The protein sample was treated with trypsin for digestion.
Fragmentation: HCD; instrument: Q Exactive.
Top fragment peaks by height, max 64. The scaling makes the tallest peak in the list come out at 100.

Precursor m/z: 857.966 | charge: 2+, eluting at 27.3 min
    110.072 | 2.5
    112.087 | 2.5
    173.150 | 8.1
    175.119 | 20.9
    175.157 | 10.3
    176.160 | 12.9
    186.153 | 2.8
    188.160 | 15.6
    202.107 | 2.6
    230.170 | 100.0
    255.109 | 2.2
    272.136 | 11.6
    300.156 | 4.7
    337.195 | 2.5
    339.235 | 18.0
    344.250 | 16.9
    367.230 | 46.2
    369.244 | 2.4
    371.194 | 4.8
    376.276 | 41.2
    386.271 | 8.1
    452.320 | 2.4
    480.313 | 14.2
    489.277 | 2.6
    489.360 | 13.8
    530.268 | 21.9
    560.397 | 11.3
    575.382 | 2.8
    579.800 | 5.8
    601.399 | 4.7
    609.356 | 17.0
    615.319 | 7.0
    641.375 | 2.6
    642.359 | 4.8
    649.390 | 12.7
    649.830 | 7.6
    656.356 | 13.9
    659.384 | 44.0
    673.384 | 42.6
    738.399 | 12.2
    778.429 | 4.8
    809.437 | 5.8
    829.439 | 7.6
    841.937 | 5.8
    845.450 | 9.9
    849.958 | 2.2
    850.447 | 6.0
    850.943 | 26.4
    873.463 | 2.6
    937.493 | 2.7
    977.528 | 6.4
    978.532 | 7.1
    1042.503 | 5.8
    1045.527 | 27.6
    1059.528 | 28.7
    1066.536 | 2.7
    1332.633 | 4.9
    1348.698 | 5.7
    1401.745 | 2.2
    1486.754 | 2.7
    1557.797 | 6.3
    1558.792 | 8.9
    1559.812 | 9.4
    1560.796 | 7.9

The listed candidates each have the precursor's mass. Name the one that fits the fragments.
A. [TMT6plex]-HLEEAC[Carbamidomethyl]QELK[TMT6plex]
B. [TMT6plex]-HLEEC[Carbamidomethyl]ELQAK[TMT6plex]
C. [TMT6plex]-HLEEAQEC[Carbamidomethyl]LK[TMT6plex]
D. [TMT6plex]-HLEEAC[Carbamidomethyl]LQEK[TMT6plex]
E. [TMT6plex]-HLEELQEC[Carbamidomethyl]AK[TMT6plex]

[TMT6plex]-HLEEAQEC[Carbamidomethyl]LK[TMT6plex] (C). How many b and y ions match? 10 for A, 9 for B, 13 for C, 9 for D and 8 for E.

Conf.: 99%
Peak assignments:
230.170 → cleaved tag
367.230 → b1
376.276 → y1
339.235 → a1
609.356 → b3
480.313 → b2
489.360 → y2
649.390 → y3
738.399 → b4
978.532 → y6 M+1
977.528 → y6
809.437 → b5
1348.698 → y9
778.429 → y4
1066.536 → b7
937.493 → b6
110.072 → Imm-H
452.320 → a2